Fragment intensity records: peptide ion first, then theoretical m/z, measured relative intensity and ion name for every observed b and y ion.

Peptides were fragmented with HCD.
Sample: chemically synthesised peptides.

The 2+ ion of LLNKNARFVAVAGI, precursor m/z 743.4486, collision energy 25
132.1019	60	y1
189.1234	100	y2
227.1754	110	b2
260.1605	150	y3
341.2183	70	b3
359.2289	60	y4
430.2660	70	y5
469.3133	30	b4
479.2851	20	b8^2
528.8193	80	b9^2
564.3378	450	b10^2
573.3431	30	y11^2
583.3562	30	b5
613.8720	999	b11^2
630.3646	190	y12^2
649.3906	909	b12^2
654.3933	20	b6
677.9013	420	b13^2
686.9066	130	y13^2
810.4944	20	b7
832.5040	30	y8
903.5411	60	y9
957.5629	30	b8
1017.5840	150	y10
1056.6312	120	b9
1127.6683	130	b10
1145.6790	50	y11
1226.7368	130	b11
1259.7219	60	y12
1297.7739	50	b12
1354.7954	20	b13

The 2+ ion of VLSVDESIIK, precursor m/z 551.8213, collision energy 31
147.1128	90	y1
213.1598	310	b2
260.1969	60	y2
300.1918	50	b3
373.2809	30	y3
460.3130	60	y4
502.2871	30	y9^2
589.3555	80	y5
704.3825	230	y6
803.4509	120	y7
890.4829	999	y8
1003.5670	110	y9

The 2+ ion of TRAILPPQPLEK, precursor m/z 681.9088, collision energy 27
147.1128	160	y1
276.1554	190	y2
326.7107	70	b6^2
329.1932	10	b3
375.2371	40	b7^2
439.2664	170	b8^2
442.2773	40	b4
486.2922	699	y4
487.7927	140	b9^2
544.3348	20	b10^2
555.3613	739	b5
608.8561	50	b11^2
614.3508	20	y5
652.4141	50	b6
711.4036	70	y6
808.4564	539	y7
877.5254	999	b8
921.5404	50	y8
1087.6622	140	b10
1105.6616	70	y10
1216.7048	190	b11

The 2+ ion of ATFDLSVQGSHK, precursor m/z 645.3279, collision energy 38
147.1128	260	y1
173.0921	480	b2
284.1717	490	y2
371.2037	210	y3
428.2252	490	y4
435.1874	180	b4
485.7513	30	y9^2
548.2715	30	b5
556.2838	340	y5
655.3522	370	y6
742.3842	999	y7
855.4683	460	y8
970.4952	529	y9
1117.5636	220	y10

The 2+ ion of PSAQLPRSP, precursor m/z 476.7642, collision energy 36
116.0706	50	y1
185.0921	150	b2
256.1292	50	b3
359.2037	80	y3
384.1878	120	b4
456.2565	460	y4
569.3406	180	y5
697.3992	230	y6
768.4363	519	y7
837.4577	70	b8
855.4683	999	y8

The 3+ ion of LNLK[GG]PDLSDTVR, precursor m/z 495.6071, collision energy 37
175.1190	260	y1
228.1343	569	b2
274.1874	80	y2
292.1818	10	b4^2
341.2183	110	b3
375.2350	599	y3
451.7325	80	y8^2
490.2620	450	y4
498.2797	30	b8^2
572.8015	60	y9^2
577.2940	899	y5
583.3562	70	b4
690.3781	500	y6
795.4359	20	b6
805.4050	270	y7
902.4578	999	y8
1144.5957	20	y9

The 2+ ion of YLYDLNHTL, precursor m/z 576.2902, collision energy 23
132.1019	20	y1
233.1496	10	y2
277.1547	430	b2
370.2085	20	y3
438.2165	70	y7^2
440.2180	50	b3
484.2514	50	y4
494.7585	30	y8^2
510.7429	70	b8^2
555.2449	30	b4
597.3355	70	y5
712.3624	190	y6
875.4258	999	y7
919.4308	20	b7
988.5098	100	y8

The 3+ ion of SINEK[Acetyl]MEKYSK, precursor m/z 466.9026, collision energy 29
147.1128	90	y1
201.1234	170	b2
234.1448	130	y2
397.2082	110	y3
478.2495	140	y7^2
525.3031	80	y4
542.7708	120	y8^2
599.7922	999	y9^2
654.3457	90	y5
656.3343	60	y10^2
785.3862	180	y6
955.4918	150	y7

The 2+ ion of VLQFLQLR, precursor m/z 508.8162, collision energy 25
175.1190	60	y1
213.1598	360	b2
265.1765	20	y4^2
288.2030	110	y2
341.2183	220	b3
402.7400	240	y6^2
416.2616	190	y3
459.2820	140	y7^2
488.2867	40	b4
529.3456	260	y4
601.3708	20	b5
676.4141	789	y5
729.4294	10	b6
804.4727	999	y6
917.5567	90	y7

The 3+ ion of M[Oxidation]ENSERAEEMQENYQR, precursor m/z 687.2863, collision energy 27
175.1190	100	y1
277.0853	160	b2
303.1775	80	y2
382.1556	20	b6^2
391.1282	80	b3
419.1961	20	y6^2
466.2408	100	y3
482.1955	150	b8^2
484.7164	60	y7^2
546.7167	430	b9^2
580.2838	290	y4
612.2370	100	b10^2
676.2663	120	b11^2
709.3264	500	y5
727.3281	70	y11^2
740.7876	70	b12^2
791.8494	90	y12^2
834.3411	20	b7
835.3654	460	y13^2
837.3849	330	y6
879.3407	20	b14^2
892.3868	999	y14^2
956.9081	300	y15^2
963.3836	90	b8
968.4254	170	y7
1092.4263	190	b9
1097.4680	80	y8
1223.4667	120	b10

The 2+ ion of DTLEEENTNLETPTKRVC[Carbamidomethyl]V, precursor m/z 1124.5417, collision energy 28
217.0819	80	b2
278.1169	80	y2
330.1660	80	b3
459.2086	210	b4
533.2864	230	y4
588.2512	170	b5
717.2938	130	b6
766.3985	190	y13^2
830.9198	320	y14^2
859.4818	999	y7
895.4411	370	y15^2
932.3843	110	b8
936.4527	150	b16^2
959.9624	180	y16^2
960.5295	679	y8
985.9869	110	b17^2
1016.5044	170	y17^2
1066.0022	160	b18^2
1067.0282	430	y18^2
1089.5721	420	y9
1159.5114	140	b10
1202.6561	140	y10
1316.6991	230	y11

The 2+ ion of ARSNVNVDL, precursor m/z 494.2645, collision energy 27
132.1019	360	y1
228.1455	30	b2
247.1288	739	y2
264.6481	40	b5^2
321.6695	280	b6^2
346.1973	40	y3
371.2037	200	b7^2
428.7172	90	b8^2
429.2205	160	b4
460.2402	20	y4
528.2889	380	b5
642.3318	979	b6
741.4002	999	b7
856.4272	759	b8

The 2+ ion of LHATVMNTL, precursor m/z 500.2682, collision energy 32
132.1019	579	y1
233.1496	599	y2
251.1503	999	b2
322.1874	440	b3
423.2350	340	b4
434.7209	240	b8^2
522.3035	889	b5
653.3439	729	b6
749.3862	110	y7
767.3868	500	b7
868.4346	140	b8